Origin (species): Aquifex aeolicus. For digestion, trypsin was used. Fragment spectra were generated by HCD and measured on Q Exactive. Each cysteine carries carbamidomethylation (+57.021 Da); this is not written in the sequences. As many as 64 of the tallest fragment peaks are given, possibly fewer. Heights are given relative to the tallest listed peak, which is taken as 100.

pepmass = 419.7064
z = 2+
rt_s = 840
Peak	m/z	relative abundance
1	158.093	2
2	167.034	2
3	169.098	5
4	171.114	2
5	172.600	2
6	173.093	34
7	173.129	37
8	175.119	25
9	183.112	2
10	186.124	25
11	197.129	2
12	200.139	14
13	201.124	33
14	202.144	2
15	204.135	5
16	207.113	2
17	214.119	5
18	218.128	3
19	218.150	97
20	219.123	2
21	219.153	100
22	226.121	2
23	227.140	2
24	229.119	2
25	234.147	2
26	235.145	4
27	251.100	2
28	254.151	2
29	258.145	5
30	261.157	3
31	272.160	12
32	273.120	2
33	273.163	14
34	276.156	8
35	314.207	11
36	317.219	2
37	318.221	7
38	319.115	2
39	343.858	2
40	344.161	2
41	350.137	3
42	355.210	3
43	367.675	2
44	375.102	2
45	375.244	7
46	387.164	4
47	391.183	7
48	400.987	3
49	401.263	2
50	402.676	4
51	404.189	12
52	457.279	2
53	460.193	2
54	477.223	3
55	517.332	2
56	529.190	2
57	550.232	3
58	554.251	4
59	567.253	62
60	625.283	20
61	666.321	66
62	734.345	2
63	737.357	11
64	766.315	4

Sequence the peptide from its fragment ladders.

Precursor (2+) at m/z 419.7064: neutral mass 837.398 Da.

y ladder as read from the C-terminus, with water plus a proton (19.018) as the base:
y1 175.119: +156.101 = R
y3 404.189: +229.070 = tentatively D + N, order unknown
y4 567.253: +163.064 = Y
y5 666.321: +99.068 = V
y6 737.357: +71.036 = A
How far from the last y ion to MH+? 101.05 = T

The b ladder begins at 1.007 (a proton) and is read from the N-terminus:
b2 173.093: +172.086 = tentatively A + T, order unknown
b3 272.160: +99.067 = V

What the steps support is TAVY<gap 229.070>R; they leave the rest open.

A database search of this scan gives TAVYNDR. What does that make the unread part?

The gap of 229.070 is ND, calculated 229.070.
Total: 837.398 Da calculated, 837.398 Da from the precursor.

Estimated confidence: high, 99%
Ion assignments: {"175.119": "y1", "404.189": "y3", "567.253": "y4", "666.321": "y5", "737.357": "y6", "173.093": "b2", "272.160": "b3", "158.093": "y1-NH3", "273.120": "y2-NH3", "387.164": "y3-NH3", "254.151": "b3-H2O"}